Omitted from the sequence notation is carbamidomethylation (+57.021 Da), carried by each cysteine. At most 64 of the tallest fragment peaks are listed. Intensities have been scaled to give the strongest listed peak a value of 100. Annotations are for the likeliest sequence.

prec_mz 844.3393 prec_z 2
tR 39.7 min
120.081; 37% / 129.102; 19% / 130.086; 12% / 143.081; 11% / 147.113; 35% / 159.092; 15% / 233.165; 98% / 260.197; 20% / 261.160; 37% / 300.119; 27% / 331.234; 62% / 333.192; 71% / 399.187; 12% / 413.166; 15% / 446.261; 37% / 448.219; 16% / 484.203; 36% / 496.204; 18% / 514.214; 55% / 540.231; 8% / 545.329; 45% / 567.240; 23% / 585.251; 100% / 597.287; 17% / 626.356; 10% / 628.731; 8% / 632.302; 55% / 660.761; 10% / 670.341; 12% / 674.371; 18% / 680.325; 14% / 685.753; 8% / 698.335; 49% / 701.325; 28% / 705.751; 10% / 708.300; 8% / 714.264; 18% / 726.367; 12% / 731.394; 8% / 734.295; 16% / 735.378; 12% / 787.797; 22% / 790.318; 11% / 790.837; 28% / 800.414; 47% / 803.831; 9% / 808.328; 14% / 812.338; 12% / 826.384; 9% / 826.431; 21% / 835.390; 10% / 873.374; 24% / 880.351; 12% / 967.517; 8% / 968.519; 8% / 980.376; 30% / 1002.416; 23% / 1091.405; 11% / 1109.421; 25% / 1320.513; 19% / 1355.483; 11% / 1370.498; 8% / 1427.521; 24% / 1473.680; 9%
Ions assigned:
147.113: y1 +K
333.192: y2 +W
448.219: y3 +D
808.328: y6 +CP[Oxidation]S
980.376: y8 +GD
1109.421: y9 +E
628.731: y10^2 +M[Oxidation]
1370.498: y11 +N
685.753: y11^2
1427.521: y12 +G
714.264: y12^2
787.797: y13^2 +F
261.160: b2 +LF
708.300: b6
880.351: b8 +GD
1355.483: b12
129.102: y1-18
130.086: y1-17
790.318: y6-18
1091.405: y9-18
705.751: y12-17^2
701.325: b7-64
233.165: a2
812.338: parent-64^2
120.081: immonium F
159.092: immonium W
Best candidate: LFGNM[Oxidation]EGDCP[Oxidation]SDWK
Reliability: likely, 70%

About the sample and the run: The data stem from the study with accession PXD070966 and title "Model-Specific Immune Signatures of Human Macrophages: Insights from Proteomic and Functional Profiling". Taxon: Homo sapiens. Recorded for this sample: material: PBMC-derived macrophages; treatment: IFN-gamma; dose: 10 ng/mL; time: 48 h; medium: RPMI-1640 with 5% human serum and M-CSF. Proteins were cut into peptides with trypsin. Recorded with HCD fragmentation (instrument: Orbitrap Exploris 480).